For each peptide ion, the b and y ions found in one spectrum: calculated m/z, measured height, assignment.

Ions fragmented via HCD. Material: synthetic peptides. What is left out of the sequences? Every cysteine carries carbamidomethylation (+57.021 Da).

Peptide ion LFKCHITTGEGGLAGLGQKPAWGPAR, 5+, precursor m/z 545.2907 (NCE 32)
  mz 172.108 intensity 2 = y(3)++
  mz 175.119 intensity 12 = y(1)
  mz 200.619 intensity 3 = y(4)++
  mz 246.156 intensity 2 = y(2)
  mz 261.160 intensity 12 = b(2)
  mz 293.658 intensity 2 = y(5)++
  mz 329.177 intensity 4 = y(6)++
  mz 343.209 intensity 11 = y(3)
  mz 377.703 intensity 7 = y(7)++
  mz 394.224 intensity 5 = y(11)+++
  mz 400.230 intensity 28 = y(4)
  mz 415.541 intensity 1 = b(11)+++
  mz 441.751 intensity 15 = y(8)++
  mz 450.742 intensity 2 = b(7)++
  mz 495.922 intensity 3 = b(14)+++
  mz 501.266 intensity 3 = b(8)++
  mz 505.780 intensity 2 = y(9)++
  mz 529.776 intensity 4 = b(9)++
  mz 534.291 intensity 84 = y(10)++
  mz 586.310 intensity 14 = y(5)
  mz 590.833 intensity 20 = y(11)++
  mz 594.298 intensity 10 = b(10)++
  mz 608.323 intensity 3 = y(19)+++
  mz 614.317 intensity 4 = b(18)+++
  mz 619.344 intensity 97 = y(12)++
  mz 622.808 intensity 14 = b(11)++
  mz 651.319 intensity 92 = b(12)++
  mz 654.862 intensity 41 = y(13)++
  mz 657.347 intensity 8 = y(6)
  mz 686.344 intensity 5 = b(5)
  mz 689.367 intensity 5 = b(20)+++
  mz 707.861 intensity 31 = b(13)++
  mz 743.380 intensity 4 = b(14)++
  mz 754.399 intensity 100 = y(7)
  mz 771.890 intensity 14 = b(15)++
  mz 799.428 intensity 4 = b(6)
  mz 882.494 intensity 8 = y(8)
  mz 1067.574 intensity 2 = y(10)
  mz 1301.631 intensity 6 = b(12)

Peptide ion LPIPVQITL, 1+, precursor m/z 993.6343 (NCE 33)
  mz 132.102 intensity 1 = y(1)
  mz 211.144 intensity 95 = b(2)
  mz 233.150 intensity 18 = y(2)
  mz 324.228 intensity 46 = b(3)
  mz 346.234 intensity 4 = y(3)
  mz 474.292 intensity 24 = y(4)
  mz 520.349 intensity 32 = b(5)
  mz 573.361 intensity 2 = y(5)
  mz 648.408 intensity 80 = b(6)
  mz 670.413 intensity 100 = y(6)
  mz 761.492 intensity 24 = b(7)
  mz 783.497 intensity 8 = y(7)
  mz 862.540 intensity 6 = b(8)
  mz 880.550 intensity 7 = y(8)

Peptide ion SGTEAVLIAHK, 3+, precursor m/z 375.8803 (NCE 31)
  mz 145.061 intensity 26 = b(2)
  mz 147.113 intensity 44 = y(1)
  mz 234.650 intensity 4 = y(4)++
  mz 246.108 intensity 10 = b(3)
  mz 284.172 intensity 88 = y(2)
  mz 291.192 intensity 4 = y(5)++
  mz 355.209 intensity 100 = y(3)
  mz 375.151 intensity 6 = b(4)
  mz 446.188 intensity 21 = b(5)
  mz 468.293 intensity 85 = y(4)
  mz 545.257 intensity 3 = b(6)
  mz 581.377 intensity 68 = y(5)
  mz 680.445 intensity 23 = y(6)
  mz 751.482 intensity 19 = y(7)
  mz 880.525 intensity 2 = y(8)

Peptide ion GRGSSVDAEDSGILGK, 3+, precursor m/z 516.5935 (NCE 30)
  mz 147.113 intensity 33 = y(1)
  mz 159.113 intensity 7 = y(3)++
  mz 204.134 intensity 40 = y(2)
  mz 244.166 intensity 3 = y(5)++
  mz 272.646 intensity 5 = b(6)++
  mz 317.218 intensity 40 = y(3)
  mz 330.159 intensity 18 = b(7)++
  mz 365.678 intensity 7 = b(8)++
  mz 430.302 intensity 7 = y(4)
  mz 445.215 intensity 37 = b(5)
  mz 487.324 intensity 23 = y(5)
  mz 544.284 intensity 58 = b(6)
  mz 574.356 intensity 41 = y(6)
  mz 659.311 intensity 100 = b(7)
  mz 689.383 intensity 99 = y(7)
  mz 730.348 intensity 54 = b(8)
  mz 745.876 intensity 7 = y(15)++
  mz 818.425 intensity 39 = y(8)
  mz 859.390 intensity 9 = b(9)
  mz 889.463 intensity 18 = y(9)
  mz 1004.490 intensity 15 = y(10)
  mz 1118.471 intensity 10 = b(12)
  mz 1231.555 intensity 4 = b(13)

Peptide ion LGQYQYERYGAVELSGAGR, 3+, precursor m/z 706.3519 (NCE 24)
  mz 171.113 intensity 11 = b(2)
  mz 175.119 intensity 2 = y(1)
  mz 224.119 intensity 2 = y(5)++
  mz 232.140 intensity 3 = y(2)
  mz 280.661 intensity 3 = y(6)++
  mz 299.171 intensity 48 = b(3)
  mz 303.178 intensity 3 = y(3)
  mz 345.182 intensity 2 = y(7)++
  mz 360.199 intensity 32 = y(4)
  mz 394.717 intensity 8 = y(8)++
  mz 447.231 intensity 56 = y(5)
  mz 462.235 intensity 13 = b(4)
  mz 519.754 intensity 5 = b(8)++
  mz 560.315 intensity 50 = y(6)
  mz 590.293 intensity 8 = b(5)
  mz 601.285 intensity 7 = b(9)++
  mz 618.328 intensity 14 = y(12)++
  mz 629.796 intensity 16 = b(10)++
  mz 665.315 intensity 41 = b(11)++
  mz 682.849 intensity 28 = y(13)++
  mz 689.358 intensity 68 = y(7)
  mz 714.849 intensity 22 = b(12)++
  mz 753.357 intensity 4 = b(6)
  mz 764.381 intensity 70 = y(14)++
  mz 779.370 intensity 33 = b(13)++
  mz 788.426 intensity 27 = y(8)
  mz 828.410 intensity 70 = y(15)++
  mz 835.912 intensity 7 = b(14)++
  mz 859.463 intensity 9 = y(9)
  mz 879.428 intensity 10 = b(15)++
  mz 882.399 intensity 3 = b(7)
  mz 909.942 intensity 100 = y(16)++
  mz 916.485 intensity 9 = y(10)
  mz 973.971 intensity 14 = y(17)++
  mz 1002.482 intensity 39 = y(18)++
  mz 1038.500 intensity 3 = b(8)
  mz 1079.548 intensity 4 = y(11)
  mz 1258.585 intensity 4 = b(10)
  mz 1329.622 intensity 9 = b(11)
  mz 1428.691 intensity 4 = b(12)

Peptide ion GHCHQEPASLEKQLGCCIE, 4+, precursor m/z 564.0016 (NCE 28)
  mz 148.060 intensity 100 = y(1)
  mz 178.063 intensity 10 = b(3)++
  mz 195.088 intensity 15 = b(2)
  mz 261.145 intensity 14 = y(2)
  mz 310.622 intensity 9 = b(5)++
  mz 375.143 intensity 43 = b(6)++
  mz 421.175 intensity 5 = y(3)
  mz 423.669 intensity 16 = b(7)++
  mz 459.188 intensity 39 = b(8)++
  mz 492.177 intensity 9 = b(4)
  mz 501.565 intensity 6 = b(13)+++
  mz 502.704 intensity 40 = b(9)++
  mz 539.260 intensity 15 = b(14)+++
  mz 558.267 intensity 46 = b(15)+++
  mz 559.246 intensity 26 = b(10)++
  mz 611.610 intensity 24 = b(16)+++
  mz 620.236 intensity 8 = b(5)
  mz 623.767 intensity 31 = b(11)++
  mz 625.299 intensity 15 = y(10)++
  mz 687.815 intensity 7 = b(12)++
  mz 749.278 intensity 46 = b(6)
  mz 751.844 intensity 14 = b(13)++
  mz 752.860 intensity 8 = y(13)++
  mz 808.386 intensity 17 = b(14)++
  mz 817.382 intensity 6 = y(14)++
  mz 836.897 intensity 25 = b(15)++
  mz 916.912 intensity 21 = b(16)++
  mz 996.927 intensity 10 = b(17)++
  mz 1004.400 intensity 8 = b(9)
  mz 1246.527 intensity 5 = b(11)

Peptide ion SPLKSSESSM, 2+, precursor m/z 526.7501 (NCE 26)
  mz 150.058 intensity 100 = y(1)
  mz 185.092 intensity 24 = b(2)
  mz 237.090 intensity 68 = y(2)
  mz 298.176 intensity 9 = b(3)
  mz 324.122 intensity 11 = y(3)
  mz 365.193 intensity 4 = b(7)++
  mz 408.709 intensity 11 = b(8)++
  mz 426.271 intensity 11 = b(4)
  mz 434.708 intensity 10 = y(8)++
  mz 452.225 intensity 19 = b(9)++
  mz 483.234 intensity 58 = y(9)++
  mz 513.303 intensity 5 = b(5)
  mz 600.335 intensity 8 = b(6)
  mz 627.229 intensity 9 = y(6)
  mz 729.378 intensity 34 = b(7)
  mz 755.324 intensity 17 = y(7)
  mz 816.410 intensity 63 = b(8)
  mz 868.408 intensity 41 = y(8)
  mz 903.442 intensity 75 = b(9)

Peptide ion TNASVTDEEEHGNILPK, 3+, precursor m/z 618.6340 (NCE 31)
  mz 147.113 intensity 14 = y(1)
  mz 216.098 intensity 19 = b(2)
  mz 244.166 intensity 100 = y(2)
  mz 287.135 intensity 4 = b(3)
  mz 357.250 intensity 4 = y(3)
  mz 583.296 intensity 7 = y(10)++
  mz 640.810 intensity 10 = y(11)++
  mz 641.398 intensity 7 = y(6)
  mz 691.333 intensity 51 = y(12)++
  mz 740.868 intensity 26 = y(13)++
  mz 778.457 intensity 4 = y(7)
  mz 784.384 intensity 63 = y(14)++
  mz 819.902 intensity 16 = y(15)++

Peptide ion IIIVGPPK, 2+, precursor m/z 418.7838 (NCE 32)
  mz 147.113 intensity 3 = y(1)
  mz 227.175 intensity 54 = b(2)
  mz 244.166 intensity 16 = y(2)
  mz 249.158 intensity 1 = y(5)++
  mz 305.700 intensity 1 = y(6)++
  mz 340.259 intensity 5 = b(3)
  mz 341.218 intensity 63 = y(3)
  mz 362.242 intensity 1 = y(7)++
  mz 398.240 intensity 100 = y(4)
  mz 439.328 intensity 1 = b(4)
  mz 496.349 intensity 1 = b(5)
  mz 497.308 intensity 45 = y(5)
  mz 610.392 intensity 100 = y(6)
  mz 723.476 intensity 20 = y(7)

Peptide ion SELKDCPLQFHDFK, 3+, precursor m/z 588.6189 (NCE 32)
  mz 147.113 intensity 32 = y(1)
  mz 217.082 intensity 88 = b(2)
  mz 273.637 intensity 5 = y(4)++
  mz 294.181 intensity 97 = y(2)
  mz 330.166 intensity 15 = b(3)
  mz 347.171 intensity 6 = y(5)++
  mz 367.163 intensity 17 = b(6)++
  mz 409.208 intensity 30 = y(3)
  mz 411.201 intensity 2 = y(6)++
  mz 415.689 intensity 15 = b(7)++
  mz 472.231 intensity 3 = b(8)++
  mz 516.269 intensity 13 = y(8)++
  mz 536.261 intensity 2 = b(9)++
  mz 546.267 intensity 39 = y(4)
  mz 573.288 intensity 12 = b(5)
  mz 596.284 intensity 9 = y(9)++
  mz 653.798 intensity 9 = y(10)++
  mz 678.324 intensity 5 = b(11)++
  mz 693.336 intensity 58 = y(5)
  mz 717.845 intensity 27 = y(11)++
  mz 733.319 intensity 100 = b(6)
  mz 735.838 intensity 26 = b(12)++
  mz 774.387 intensity 26 = y(12)++
  mz 809.372 intensity 2 = b(13)++
  mz 821.394 intensity 48 = y(6)
  mz 830.371 intensity 6 = b(7)
  mz 838.909 intensity 2 = y(13)++
  mz 934.478 intensity 13 = y(7)
  mz 943.455 intensity 13 = b(8)
  mz 1031.531 intensity 21 = y(8)
  mz 1071.514 intensity 6 = b(9)
  mz 1191.562 intensity 5 = y(9)
  mz 1218.582 intensity 3 = b(10)
  mz 1306.589 intensity 7 = y(10)

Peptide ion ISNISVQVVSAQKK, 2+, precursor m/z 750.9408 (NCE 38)
  mz 147.113 intensity 35 = y(1)
  mz 201.123 intensity 48 = b(2)
  mz 275.208 intensity 29 = y(2)
  mz 315.166 intensity 100 = b(3)
  mz 403.266 intensity 10 = y(3)
  mz 474.303 intensity 19 = y(4)
  mz 561.336 intensity 70 = y(5)
  mz 660.404 intensity 49 = y(6)
  mz 759.472 intensity 38 = y(7)
  mz 887.531 intensity 48 = y(8)
  mz 986.599 intensity 26 = y(9)
  mz 1073.631 intensity 76 = y(10)
  mz 1186.715 intensity 8 = y(11)